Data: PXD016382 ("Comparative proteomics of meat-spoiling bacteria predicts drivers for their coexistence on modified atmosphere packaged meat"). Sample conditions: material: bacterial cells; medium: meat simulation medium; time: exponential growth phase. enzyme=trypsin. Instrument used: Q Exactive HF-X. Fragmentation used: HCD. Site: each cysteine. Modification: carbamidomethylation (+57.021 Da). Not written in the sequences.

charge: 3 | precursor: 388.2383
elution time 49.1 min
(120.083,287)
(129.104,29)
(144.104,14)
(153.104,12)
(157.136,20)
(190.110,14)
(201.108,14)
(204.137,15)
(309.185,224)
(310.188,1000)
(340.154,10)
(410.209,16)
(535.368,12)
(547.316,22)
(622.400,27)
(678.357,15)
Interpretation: QDLALSFLKK (0.60)
Annotation: 120.083 imm. F | 340.154 b3-NH3 | 410.209 b4-H2O | 535.368 y4 | 622.400 y5